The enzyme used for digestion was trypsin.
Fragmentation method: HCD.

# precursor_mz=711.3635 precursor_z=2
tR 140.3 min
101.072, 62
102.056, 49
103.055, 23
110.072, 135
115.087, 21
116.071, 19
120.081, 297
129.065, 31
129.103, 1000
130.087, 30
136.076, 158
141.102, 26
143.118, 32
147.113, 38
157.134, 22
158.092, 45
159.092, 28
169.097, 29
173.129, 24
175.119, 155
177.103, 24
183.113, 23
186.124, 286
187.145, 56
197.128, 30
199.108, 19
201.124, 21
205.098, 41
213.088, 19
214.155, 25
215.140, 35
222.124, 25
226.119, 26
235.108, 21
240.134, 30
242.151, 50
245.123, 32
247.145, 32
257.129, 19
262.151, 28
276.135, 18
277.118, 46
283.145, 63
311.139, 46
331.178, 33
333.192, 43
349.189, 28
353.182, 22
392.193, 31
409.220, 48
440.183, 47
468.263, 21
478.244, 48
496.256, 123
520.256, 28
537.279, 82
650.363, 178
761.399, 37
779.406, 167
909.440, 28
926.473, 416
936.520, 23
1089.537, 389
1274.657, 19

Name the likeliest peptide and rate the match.
  FGKYFEIQFSR: near certain, 99%

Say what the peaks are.
mz,ion
926.473,y7
1089.537,y8
120.081,Imm-F
186.124,int GK
650.363,y5
779.406,y6
136.076,Imm-Y
175.119,y1
496.256,b4
537.279,y4
283.145,int YF-CO
101.072,Imm-Q
242.151,int IQ
102.056,Imm-E
478.244,b4-H2O
409.220,y3
440.183,int YFE
311.139,int YF
277.118,int FE
158.092,y1-NH3
333.192,b3
205.098,b2
761.399,y6-H2O
245.123,y2-NH3
392.193,y3-NH3
909.440,y7-NH3
262.151,y2
520.256,y4-NH3
349.189,int GKY
214.155,int IQ-CO
177.103,a2
235.108,int FS
468.263,a4
1274.657,y10
276.135,int QF

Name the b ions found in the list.
b2, b3 and b4.

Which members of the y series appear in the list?
y1, y2, y3, y4, y5, y6, y7, y8 and y10.

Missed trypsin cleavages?
1 missed: after K3.